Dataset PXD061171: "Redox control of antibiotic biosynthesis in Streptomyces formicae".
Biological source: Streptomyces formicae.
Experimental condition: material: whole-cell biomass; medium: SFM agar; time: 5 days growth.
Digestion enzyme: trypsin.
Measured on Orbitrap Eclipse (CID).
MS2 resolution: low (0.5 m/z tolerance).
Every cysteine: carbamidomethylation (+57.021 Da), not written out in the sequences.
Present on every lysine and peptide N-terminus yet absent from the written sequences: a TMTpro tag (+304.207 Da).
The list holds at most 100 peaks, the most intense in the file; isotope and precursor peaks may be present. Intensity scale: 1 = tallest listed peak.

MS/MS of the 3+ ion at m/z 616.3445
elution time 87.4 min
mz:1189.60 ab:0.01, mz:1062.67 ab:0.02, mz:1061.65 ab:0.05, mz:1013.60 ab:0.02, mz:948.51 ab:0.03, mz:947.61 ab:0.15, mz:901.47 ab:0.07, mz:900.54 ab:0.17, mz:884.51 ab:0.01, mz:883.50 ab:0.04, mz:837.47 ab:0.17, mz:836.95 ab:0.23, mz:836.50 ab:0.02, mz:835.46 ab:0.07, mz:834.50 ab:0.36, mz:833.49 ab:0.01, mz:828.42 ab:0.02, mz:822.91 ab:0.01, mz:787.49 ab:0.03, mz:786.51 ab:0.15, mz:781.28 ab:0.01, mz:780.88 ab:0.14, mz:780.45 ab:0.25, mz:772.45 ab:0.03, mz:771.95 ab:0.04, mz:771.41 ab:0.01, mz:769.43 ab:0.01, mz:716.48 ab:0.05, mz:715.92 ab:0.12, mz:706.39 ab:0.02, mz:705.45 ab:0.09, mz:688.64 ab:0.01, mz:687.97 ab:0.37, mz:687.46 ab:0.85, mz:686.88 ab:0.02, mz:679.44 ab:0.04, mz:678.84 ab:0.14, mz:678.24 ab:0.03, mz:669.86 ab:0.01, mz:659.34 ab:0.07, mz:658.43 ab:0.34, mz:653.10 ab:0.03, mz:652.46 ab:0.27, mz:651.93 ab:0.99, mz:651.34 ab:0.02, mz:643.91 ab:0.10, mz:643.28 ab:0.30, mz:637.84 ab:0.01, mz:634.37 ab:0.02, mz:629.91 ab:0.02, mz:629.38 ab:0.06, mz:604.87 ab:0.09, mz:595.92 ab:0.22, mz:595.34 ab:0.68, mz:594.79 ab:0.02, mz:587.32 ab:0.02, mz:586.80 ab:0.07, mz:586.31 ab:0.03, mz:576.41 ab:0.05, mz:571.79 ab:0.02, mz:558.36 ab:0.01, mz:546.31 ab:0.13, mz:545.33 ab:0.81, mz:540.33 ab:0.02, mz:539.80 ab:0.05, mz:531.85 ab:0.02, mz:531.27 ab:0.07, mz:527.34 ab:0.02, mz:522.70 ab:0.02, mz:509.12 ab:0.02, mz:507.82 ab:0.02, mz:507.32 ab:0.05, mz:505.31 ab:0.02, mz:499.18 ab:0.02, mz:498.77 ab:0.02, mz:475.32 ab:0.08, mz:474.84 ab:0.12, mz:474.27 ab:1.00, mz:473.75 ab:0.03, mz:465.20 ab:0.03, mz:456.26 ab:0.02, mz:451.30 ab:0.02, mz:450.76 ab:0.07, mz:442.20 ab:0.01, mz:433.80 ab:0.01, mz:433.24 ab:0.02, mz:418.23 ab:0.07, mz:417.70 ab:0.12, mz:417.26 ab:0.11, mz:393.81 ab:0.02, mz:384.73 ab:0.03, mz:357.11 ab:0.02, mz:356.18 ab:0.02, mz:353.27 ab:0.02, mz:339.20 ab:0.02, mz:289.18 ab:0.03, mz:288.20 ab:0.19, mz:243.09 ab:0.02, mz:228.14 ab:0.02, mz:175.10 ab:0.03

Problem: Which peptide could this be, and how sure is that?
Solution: LSAEELNQLAGEIR [0.99]

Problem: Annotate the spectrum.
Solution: 175.10 = y1; 288.20 = y2; 393.81 = y7 2+; 417.26 = y3; 417.70 = b5 2+; 450.76 = y8 2+; 456.26 = y4-H2O; 474.27 = y4; 507.32 = y9 2+; 545.33 = y5; 546.31 = y5 isotope; 576.41 = b3; 586.31 = b8-H2O 2+; 595.34 = b8 2+; 651.93 = b9 2+; 658.43 = y6; 659.34 = y6 isotope; 687.46 = b10 2+ or b4-H2O; 705.45 = b4; 780.45 = b12 2+; 786.51 = y7; 787.49 = y7 isotope; 834.50 = b5; 835.46 = b5 isotope; 836.95 = b13 2+; 883.50 = y8-NH3; 884.51 = y8-NH3 isotope; 900.54 = y8; 901.47 = y8 isotope; 947.61 = b6; 948.51 = b6 isotope; 1013.60 = y9; 1061.65 = b7; 1062.67 = b7 isotope

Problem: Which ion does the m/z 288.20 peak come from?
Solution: At m/z 288.20: y2, corresponding to the last 2 residues (IR), charge 1+.

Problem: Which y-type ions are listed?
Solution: y1, y2, y3, y4, y5, y6, y7, y8 and y9.